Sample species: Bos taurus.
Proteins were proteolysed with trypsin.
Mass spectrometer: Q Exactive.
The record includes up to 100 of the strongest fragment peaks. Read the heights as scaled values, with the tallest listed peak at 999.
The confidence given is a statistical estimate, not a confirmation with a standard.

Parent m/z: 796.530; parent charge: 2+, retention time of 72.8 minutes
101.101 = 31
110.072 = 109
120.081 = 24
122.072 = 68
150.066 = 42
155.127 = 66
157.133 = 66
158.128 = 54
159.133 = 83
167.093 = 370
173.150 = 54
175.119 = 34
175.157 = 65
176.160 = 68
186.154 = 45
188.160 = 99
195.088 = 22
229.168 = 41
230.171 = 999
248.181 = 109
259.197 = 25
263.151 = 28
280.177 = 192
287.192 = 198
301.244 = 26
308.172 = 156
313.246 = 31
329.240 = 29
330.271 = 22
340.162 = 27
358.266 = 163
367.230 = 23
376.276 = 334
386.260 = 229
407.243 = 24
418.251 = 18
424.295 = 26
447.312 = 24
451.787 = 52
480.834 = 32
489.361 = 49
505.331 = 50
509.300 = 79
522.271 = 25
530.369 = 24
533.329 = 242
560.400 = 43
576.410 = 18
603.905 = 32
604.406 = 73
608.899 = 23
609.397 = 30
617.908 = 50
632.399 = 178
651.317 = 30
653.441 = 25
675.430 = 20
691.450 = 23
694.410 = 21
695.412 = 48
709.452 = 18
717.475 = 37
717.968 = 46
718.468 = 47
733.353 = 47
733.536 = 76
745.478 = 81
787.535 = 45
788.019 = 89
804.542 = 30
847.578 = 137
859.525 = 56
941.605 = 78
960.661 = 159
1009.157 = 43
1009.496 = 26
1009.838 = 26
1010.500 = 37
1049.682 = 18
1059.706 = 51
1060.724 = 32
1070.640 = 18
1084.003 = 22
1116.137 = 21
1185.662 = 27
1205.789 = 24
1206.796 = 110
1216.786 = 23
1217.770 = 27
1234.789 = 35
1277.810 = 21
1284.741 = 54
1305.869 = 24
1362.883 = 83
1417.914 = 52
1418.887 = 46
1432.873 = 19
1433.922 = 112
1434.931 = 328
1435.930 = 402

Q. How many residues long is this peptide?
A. Peptide length = 8 residues.

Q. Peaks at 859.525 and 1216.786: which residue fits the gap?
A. The spacing comes out at 357.261. That corresponds to lysine (K) with a TMT 6/10/11-plex tag, residue mass 357.258.

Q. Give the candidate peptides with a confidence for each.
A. (tmt)-GVFVLNK(tmt)K(tmt) - 99%

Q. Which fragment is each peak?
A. {"cleaved tag": 230.171, "y1": 376.276, "b3": 533.329, "b2": 386.260, "b1": 287.192, "b4": 632.399, "a2": 358.266, "y4": 960.661, "y3": 847.578, "y6": 1206.796, "p-NH3(2+)": 788.019, "b5": 745.478, "y2": 733.536, "a4": 604.406, "b6": 859.525, "a3": 505.331, "y4(2+)": 480.834, "y6(2+)": 603.905, "b7(2+) M+1": 609.397, "a1": 259.197, "y7(2+)": 653.441, "y7": 1305.869, "immonium F": 120.081, "y5(2+)": 530.369, "b7": 1216.786, "b7(2+)": 608.899}

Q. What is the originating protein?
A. Complement C3 (C3, Q2UVX4), residues 599 to 606.